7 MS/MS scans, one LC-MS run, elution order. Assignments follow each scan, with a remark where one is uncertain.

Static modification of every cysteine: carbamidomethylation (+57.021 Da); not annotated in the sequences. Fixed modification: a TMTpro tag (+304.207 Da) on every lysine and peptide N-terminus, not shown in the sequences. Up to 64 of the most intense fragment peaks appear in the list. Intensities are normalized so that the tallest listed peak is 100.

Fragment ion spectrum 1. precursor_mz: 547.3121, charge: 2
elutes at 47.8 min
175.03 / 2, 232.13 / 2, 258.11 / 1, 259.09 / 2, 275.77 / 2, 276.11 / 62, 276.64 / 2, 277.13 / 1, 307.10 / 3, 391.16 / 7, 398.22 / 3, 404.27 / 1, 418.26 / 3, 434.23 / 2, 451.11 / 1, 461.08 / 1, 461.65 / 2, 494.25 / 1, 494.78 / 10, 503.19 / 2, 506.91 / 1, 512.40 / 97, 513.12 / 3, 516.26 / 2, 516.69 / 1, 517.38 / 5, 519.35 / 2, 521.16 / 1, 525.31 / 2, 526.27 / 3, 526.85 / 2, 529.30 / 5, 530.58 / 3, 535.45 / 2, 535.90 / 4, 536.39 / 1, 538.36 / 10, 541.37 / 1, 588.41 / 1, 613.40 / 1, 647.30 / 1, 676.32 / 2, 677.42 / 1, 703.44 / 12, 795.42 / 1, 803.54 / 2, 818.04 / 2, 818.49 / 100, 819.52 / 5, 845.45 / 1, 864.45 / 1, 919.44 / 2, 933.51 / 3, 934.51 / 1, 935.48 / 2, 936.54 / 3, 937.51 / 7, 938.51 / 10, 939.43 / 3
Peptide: LVADDTR
Confidence: very likely
PTMs: only the fixed ones | Error: -0.3 ppm | Share of listed intensity explained: 50% | Bonds covered: 4 of 6 | Organism: Streptomyces formicae | Neutral mass: 1092.610 Da
Peaks accounted for:
mz,ion
259.09,y2-17
276.11,y2
391.16,y3
418.26,b1
517.38,b2
538.36,precursor-18^2
676.32,y6
677.42,y6 isotope
703.44,b4
818.49,b5
819.52,b5 isotope

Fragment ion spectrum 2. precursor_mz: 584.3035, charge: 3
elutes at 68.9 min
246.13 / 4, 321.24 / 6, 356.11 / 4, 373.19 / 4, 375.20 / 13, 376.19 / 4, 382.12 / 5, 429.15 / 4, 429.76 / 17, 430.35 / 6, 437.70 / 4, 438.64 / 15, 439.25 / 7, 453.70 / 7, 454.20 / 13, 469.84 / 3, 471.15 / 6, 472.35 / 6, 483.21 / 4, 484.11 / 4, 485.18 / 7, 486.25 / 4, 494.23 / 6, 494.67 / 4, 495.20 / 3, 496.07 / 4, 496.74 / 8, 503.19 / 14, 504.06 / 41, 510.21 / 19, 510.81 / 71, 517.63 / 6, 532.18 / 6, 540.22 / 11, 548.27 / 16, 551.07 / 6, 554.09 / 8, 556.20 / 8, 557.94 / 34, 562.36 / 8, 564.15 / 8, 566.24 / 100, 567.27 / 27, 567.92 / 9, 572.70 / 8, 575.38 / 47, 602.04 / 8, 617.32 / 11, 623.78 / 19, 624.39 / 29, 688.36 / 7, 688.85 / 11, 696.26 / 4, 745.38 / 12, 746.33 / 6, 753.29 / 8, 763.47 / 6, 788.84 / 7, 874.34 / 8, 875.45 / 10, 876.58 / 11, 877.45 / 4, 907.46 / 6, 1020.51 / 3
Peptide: unknown
Neutral mass: 1749.889 Da

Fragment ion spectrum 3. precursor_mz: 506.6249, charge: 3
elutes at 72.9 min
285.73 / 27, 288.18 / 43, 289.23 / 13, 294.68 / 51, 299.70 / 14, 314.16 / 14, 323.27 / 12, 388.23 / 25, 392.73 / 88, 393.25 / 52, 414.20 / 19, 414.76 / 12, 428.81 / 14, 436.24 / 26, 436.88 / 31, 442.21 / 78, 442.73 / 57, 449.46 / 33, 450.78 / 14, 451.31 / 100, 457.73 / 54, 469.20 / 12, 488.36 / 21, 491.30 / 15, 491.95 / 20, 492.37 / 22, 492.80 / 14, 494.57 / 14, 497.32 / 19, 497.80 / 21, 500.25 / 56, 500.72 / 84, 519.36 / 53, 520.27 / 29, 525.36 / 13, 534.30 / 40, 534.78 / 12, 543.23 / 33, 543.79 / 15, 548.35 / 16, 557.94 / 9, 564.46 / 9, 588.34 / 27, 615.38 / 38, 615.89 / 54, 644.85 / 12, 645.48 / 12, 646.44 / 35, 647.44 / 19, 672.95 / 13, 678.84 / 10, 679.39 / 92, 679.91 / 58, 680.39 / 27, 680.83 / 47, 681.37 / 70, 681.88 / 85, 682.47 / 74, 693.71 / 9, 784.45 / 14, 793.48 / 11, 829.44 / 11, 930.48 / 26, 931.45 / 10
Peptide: none found
Neutral mass: 1516.853 Da

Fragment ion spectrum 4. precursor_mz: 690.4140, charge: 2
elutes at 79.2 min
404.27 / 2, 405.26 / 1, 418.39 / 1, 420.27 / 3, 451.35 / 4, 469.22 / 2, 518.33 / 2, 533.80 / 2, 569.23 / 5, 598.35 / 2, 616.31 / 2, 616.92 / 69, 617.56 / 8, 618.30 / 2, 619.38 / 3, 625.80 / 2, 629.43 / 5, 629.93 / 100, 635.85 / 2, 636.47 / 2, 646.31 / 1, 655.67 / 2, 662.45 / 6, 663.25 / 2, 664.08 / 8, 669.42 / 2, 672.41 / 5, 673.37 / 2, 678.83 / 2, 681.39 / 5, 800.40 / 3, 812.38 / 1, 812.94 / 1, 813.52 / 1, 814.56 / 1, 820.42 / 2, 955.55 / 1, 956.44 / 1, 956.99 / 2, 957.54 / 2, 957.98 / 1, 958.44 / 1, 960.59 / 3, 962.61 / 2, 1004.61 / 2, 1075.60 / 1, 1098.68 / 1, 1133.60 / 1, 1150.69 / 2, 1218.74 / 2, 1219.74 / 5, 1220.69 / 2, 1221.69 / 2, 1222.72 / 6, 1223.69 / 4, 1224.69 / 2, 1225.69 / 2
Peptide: unassigned
Neutral mass: 1378.813 Da

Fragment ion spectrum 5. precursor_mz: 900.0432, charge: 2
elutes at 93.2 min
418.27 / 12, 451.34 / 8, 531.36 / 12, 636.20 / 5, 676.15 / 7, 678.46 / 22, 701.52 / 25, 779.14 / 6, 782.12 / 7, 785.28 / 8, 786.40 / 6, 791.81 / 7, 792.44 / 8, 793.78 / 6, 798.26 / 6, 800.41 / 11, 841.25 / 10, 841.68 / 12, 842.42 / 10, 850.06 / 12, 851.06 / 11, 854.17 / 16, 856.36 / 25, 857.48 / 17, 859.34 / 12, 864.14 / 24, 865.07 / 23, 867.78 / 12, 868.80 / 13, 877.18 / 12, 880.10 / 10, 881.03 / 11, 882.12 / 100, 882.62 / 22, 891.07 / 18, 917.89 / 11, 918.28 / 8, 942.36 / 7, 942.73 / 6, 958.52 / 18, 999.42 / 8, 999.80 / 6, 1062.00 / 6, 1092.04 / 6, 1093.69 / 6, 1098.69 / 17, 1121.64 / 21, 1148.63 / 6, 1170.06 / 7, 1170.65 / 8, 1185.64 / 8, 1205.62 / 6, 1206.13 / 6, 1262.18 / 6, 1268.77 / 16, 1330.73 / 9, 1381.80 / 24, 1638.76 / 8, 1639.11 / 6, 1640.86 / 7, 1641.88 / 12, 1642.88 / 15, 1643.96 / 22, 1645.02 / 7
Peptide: no confident match
Neutral mass: 1798.072 Da

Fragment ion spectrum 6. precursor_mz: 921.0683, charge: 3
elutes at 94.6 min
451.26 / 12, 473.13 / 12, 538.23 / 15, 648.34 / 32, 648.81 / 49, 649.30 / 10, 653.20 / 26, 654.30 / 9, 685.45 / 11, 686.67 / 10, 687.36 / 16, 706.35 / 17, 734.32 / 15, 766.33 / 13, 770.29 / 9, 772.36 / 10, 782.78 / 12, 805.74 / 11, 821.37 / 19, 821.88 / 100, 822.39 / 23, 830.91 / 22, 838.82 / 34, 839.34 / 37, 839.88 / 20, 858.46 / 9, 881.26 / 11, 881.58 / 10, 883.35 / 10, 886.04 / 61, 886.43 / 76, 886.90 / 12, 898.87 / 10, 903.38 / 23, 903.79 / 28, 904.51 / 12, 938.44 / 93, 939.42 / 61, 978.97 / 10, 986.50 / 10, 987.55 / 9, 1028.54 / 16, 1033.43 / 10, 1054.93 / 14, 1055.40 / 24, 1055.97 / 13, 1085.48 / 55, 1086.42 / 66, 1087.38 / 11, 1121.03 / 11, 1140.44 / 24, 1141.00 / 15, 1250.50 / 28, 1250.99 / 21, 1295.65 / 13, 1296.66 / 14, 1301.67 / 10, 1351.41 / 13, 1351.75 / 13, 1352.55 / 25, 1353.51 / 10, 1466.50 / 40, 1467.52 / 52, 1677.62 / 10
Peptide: none found
Neutral mass: 2760.183 Da

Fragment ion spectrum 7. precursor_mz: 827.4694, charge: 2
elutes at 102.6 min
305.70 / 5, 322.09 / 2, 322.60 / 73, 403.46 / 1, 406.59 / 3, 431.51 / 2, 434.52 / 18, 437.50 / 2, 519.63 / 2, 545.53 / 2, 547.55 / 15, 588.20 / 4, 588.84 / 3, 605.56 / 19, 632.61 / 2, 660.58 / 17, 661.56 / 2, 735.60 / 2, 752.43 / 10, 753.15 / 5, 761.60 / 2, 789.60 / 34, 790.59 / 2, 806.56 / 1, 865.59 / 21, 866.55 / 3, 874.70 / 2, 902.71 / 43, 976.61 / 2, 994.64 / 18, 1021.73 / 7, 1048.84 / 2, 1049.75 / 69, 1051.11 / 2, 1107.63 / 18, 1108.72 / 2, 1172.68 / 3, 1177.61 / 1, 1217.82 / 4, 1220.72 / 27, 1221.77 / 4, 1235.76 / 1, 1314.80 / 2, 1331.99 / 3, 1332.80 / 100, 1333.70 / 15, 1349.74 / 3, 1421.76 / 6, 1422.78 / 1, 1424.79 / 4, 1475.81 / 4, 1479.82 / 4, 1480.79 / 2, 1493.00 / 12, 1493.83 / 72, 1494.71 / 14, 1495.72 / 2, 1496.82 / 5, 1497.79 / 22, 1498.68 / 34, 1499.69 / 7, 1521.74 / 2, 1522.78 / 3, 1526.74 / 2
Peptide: unassigned
Neutral mass: 1652.924 Da

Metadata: Species sampled: Streptomyces formicae. Sample conditions: material: whole-cell biomass; medium: SFM agar; time: 5 days growth. For digestion, trypsin was used. The fragmentation method was CID, and the measurements were made on Orbitrap Eclipse. MS2 resolution: low (0.5 m/z tolerance).